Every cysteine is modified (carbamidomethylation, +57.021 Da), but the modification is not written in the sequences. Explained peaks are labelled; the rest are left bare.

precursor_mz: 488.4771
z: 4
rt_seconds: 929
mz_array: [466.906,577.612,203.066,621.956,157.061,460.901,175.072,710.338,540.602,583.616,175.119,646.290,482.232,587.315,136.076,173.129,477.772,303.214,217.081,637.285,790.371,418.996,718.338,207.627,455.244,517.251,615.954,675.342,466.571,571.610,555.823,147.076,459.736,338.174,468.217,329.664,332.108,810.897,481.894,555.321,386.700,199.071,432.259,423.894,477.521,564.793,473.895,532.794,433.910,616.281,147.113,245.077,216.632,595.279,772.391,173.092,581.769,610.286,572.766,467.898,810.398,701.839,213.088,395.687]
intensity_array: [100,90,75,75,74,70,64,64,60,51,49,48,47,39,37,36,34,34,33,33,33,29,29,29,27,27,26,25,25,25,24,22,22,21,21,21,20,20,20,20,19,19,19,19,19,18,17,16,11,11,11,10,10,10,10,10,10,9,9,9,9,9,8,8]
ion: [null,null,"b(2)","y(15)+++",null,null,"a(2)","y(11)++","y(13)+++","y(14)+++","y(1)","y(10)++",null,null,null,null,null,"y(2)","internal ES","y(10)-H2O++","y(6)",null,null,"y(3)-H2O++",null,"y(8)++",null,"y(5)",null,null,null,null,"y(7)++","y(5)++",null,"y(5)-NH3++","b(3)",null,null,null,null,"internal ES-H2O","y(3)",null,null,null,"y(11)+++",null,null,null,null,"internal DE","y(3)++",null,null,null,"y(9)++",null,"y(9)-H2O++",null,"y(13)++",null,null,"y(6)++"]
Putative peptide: SDESIKEEDKDQDEKR
P(correct): 0.99
Molecular formula: C77H127N23O36; Calculated mass: 1949.8814 Da; Precursor mass error: -1.1 ppm; Share of listed intensity explained: 47%; Bond coverage: 13 of 15; Order taken from the database: S4-I5, Q12-D13

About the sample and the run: Sample from Homo sapiens. Cells lysed in SDS buffer, briefly run on NuPAGE gel, in-gel trypsin digestion; nanoACQUITY UPLC BEH C18 245 min gradient, Q Exactive Plus or HF, top-20 DDA; MaxQuant LFQ. The sample: material: cultured cells; medium: RPMI 1640 with 10% fetal calf serum. Digestion protease: trypsin. MS2 fragmentation method: HCD.